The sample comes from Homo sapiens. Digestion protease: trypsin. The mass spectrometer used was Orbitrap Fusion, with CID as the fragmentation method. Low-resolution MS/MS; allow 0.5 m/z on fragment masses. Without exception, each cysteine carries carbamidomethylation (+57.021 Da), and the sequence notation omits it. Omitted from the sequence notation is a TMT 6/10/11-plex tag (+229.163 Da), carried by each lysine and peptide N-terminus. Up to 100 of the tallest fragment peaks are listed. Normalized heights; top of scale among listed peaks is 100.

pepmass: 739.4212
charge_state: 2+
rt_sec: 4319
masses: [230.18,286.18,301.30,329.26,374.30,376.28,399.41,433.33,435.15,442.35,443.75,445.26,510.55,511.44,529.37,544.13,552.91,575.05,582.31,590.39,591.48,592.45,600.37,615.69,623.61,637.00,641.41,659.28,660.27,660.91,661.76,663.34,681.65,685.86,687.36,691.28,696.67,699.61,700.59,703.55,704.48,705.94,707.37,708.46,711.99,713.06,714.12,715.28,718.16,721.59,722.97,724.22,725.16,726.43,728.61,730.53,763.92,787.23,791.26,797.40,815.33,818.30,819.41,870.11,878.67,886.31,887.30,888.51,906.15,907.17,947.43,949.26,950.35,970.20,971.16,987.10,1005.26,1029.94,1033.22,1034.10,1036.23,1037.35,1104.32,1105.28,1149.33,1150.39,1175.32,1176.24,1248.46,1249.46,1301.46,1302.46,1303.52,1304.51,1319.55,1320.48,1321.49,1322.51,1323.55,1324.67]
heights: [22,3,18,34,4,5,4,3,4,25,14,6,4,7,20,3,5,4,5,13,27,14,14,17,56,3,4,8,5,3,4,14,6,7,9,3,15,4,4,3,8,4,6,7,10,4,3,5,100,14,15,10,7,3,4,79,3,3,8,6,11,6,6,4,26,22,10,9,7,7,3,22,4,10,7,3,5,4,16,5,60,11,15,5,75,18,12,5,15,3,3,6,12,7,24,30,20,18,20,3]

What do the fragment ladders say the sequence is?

The precursor at m/z 739.4212 with charge 2+ has a neutral mass of 1476.828 Da.

y ions in order from the C-terminus, measured from water plus a proton (19.018):
y ion 663.34: +644.32 = an open gap
y ion 791.26: +127.92 = Q
y ion 949.26: +158.00 = a gap that fits A + S, or G + T (order open)
y ion 1036.23: +86.97 = S
y ion 1149.33: +113.10 = L/I
Gap from the last y ion to MH+: 328.51 = V with the terminal +229.16

In the b series, reading runs from the N-terminus and begins at a proton (1.007):
b1 329.26: +328.25 = V with the terminal +229.16
b2 442.35: +113.09 = L/I
b3 529.37: +87.02 = S
b4 600.37: +71.00 = A
b5 687.36: +86.99 = S
b6 815.33: +127.97 = Q
b7 886.31: +70.98 = A
b8 1033.22: +146.91 = F
b9 1104.32: +71.10 = A
b10 1175.32: +71.00 = A
b11 1303.52: +128.20 = Q
End of the b ladder to MH+ - H2O: 156.30 = R

This spectrum was matched to VLSASQAFAAQR, which has a computed mass of 1476.825 Da. The mass differences alone cannot distinguish L from I.

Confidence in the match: firm, 99%
Annotated peaks: 663.34 -> y6; 791.26 -> y7; 949.26 -> y9; 1036.23 -> y10; 1149.33 -> y11; 329.26 -> b1; 442.35 -> b2; 529.37 -> b3; 600.37 -> b4; 687.36 -> b5; 815.33 -> b6; 886.31 -> b7; 1033.22 -> b8; 1104.32 -> b9; 1175.32 -> b10; 1303.52 -> b11; 582.31 -> b4-H2O; 797.40 -> b6-H2O; 659.28 -> a5; 730.53 -> precursor-H2O++; 887.30 -> b7 isotope; 950.35 -> y9 isotope; 1034.10 -> b8 isotope; 1037.35 -> y10 isotope; 1105.28 -> b9 isotope; 1150.39 -> y11 isotope; 1176.24 -> b10 isotope; 1304.51 -> b11 isotope